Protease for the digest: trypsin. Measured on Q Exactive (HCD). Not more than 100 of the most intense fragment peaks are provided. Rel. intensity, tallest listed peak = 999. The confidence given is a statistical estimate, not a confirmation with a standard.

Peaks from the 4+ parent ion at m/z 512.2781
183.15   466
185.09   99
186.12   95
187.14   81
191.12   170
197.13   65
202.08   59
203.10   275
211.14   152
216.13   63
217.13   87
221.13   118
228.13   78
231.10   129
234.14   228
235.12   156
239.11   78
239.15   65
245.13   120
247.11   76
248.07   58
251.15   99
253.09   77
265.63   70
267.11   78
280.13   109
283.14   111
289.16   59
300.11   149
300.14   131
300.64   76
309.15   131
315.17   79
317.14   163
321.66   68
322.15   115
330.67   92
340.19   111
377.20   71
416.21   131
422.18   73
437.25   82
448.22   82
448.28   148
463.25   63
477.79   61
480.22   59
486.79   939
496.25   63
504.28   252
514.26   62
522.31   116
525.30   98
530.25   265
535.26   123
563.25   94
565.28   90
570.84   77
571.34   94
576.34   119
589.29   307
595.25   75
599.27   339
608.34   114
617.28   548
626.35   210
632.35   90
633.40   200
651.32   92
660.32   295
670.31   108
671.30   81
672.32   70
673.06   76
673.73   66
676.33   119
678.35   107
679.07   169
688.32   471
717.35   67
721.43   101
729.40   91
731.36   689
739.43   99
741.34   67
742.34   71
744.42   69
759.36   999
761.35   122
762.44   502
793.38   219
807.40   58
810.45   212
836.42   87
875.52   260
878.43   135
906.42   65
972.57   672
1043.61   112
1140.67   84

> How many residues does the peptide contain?
A total of 18 residues.

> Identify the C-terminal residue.
That is lysine (K).

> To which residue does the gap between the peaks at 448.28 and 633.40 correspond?
Gap 185.12: lysine (K) with carbamidomethylation, residue mass 185.12.

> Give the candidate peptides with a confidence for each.
C[+57.0215]RVNSAAFPAPIEK[+57.0215]TISK
Match probability: 90%

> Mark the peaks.
y2 +SK at 234.14; y4 +TI at 448.28; y5 +K[+57.0215] at 633.40; y6 +E at 762.44; y7 +I at 875.52; y8 +P at 972.57; y8^2 at 486.79; y9 +A at 1043.61; y9^2 at 522.31; y10 +P at 1140.67; y10^2 at 570.84; b2 +C[+57.0215]R at 317.14; b3 +V at 416.21; b4 +N at 530.25; b4^2 at 265.63; b5 +S at 617.28; b5^2 at 309.15; b6 +A at 688.32; b7 +A at 759.36; b8 +F at 906.42; y2-H2O at 216.13; y6-H2O at 744.42; y8-H2O^2 at 477.79; b2-NH3 at 300.11; b5-H2O at 599.27; b5-H2O^2 at 300.14; b5-NH3^2 at 300.64; b6-H2O at 670.31; b6-NH3 at 671.30; b7-H2O at 741.34; b7-NH3 at 742.34; a5 at 589.29; a6 at 660.32; a7 at 731.36; a8 at 878.43; int PI-CO at 183.15; int NS at 202.08; int PI at 211.14; int FP-CO at 217.13; int FP at 245.13; int EK[+57.0215] at 315.17; int PIE at 340.19; int PIEK[+57.0215] at 525.30; int PIEK[+57.0215]T at 626.35; int PIEK[+57.0215]TI at 739.43; y10^2 iso1 at 571.34